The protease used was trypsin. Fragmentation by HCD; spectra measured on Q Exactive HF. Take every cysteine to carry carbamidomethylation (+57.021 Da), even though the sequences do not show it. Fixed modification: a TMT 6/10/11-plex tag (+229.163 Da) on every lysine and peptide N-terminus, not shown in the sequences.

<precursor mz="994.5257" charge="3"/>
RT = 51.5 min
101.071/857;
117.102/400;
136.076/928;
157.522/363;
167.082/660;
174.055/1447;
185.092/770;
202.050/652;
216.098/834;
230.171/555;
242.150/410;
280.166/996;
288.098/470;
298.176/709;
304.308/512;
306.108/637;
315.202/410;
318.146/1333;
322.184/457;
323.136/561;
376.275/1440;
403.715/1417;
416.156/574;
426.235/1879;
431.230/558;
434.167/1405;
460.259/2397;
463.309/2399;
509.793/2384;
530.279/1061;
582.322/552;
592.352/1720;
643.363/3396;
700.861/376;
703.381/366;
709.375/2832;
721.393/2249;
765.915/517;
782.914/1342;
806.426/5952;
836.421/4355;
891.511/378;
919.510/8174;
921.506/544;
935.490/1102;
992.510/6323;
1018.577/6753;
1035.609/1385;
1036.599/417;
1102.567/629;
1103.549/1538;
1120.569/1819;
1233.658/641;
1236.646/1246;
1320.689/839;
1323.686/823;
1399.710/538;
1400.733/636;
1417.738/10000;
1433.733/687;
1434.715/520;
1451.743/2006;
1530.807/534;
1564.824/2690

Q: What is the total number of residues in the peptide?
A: 22 residues in total.

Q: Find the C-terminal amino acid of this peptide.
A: It is lysine (K).

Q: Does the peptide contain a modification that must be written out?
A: Affirmative: dioxidation on W8.

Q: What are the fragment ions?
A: 101.071 [imm. Q], 136.076 [imm. Y], 167.082 [int(PS-H2O)], 185.092 [int(PS)], 216.098 [int(SQ)], 230.171 [whole tag], 242.150 [int(QL)], 280.166 [int(LPS-H2O)], 288.098 [int(W(+31.99)S-H2O)], 298.176 [int(LPS)], 306.108 [int(W(+31.99)S)], 318.146 [int(VW(+31.99))], 376.275 [y1], 416.156 [int(W(+31.99)SQ-H2O)], 426.235 [int(SQLP)], 431.230 [int(LVW(+31.99))], 434.167 [int(W(+31.99)SQ)], 463.309 [y2], 530.279 [b3], 582.322 [int(PSLQGV)], 592.352 [y3], 643.363 [b4], 700.861 [y11-NH3++], 703.381 [y4-H2O], 709.375 [y11++], 721.393 [y4], 765.915 [y12++], 806.426 [b5], 836.421 [y5], 891.511 [a6], 919.510 [b6], 935.490 [y6], 992.510 [y7], 1018.577 [b7], 1102.567 [y8-H2O], 1103.549 [y8-NH3], 1120.569 [y8], 1233.658 [y9], 1236.646 [b8], 1320.689 [y10], 1323.686 [b9], 1417.738 [y11], 1433.733 [b10-H2O], 1434.715 [b10-NH3], 1451.743 [b10], 1564.824 [b11]

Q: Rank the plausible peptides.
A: GNEIYLVW(+31.99)SQLPSLQGVDEESK [90%]

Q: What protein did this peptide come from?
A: Prolactin (Prl, P01237), residues 170 to 191.

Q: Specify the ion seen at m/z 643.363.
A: The peak at m/z 643.363 comes from b4, that is, the first 4 residues (GNEI), charge 1+.

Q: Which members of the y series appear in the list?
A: y1, y2, y3, y4, y5, y6, y7, y8, y9, y10, y11 and y12.

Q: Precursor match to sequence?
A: Taking 994.5218 as the calculated m/z, the error equals +3.9 ppm.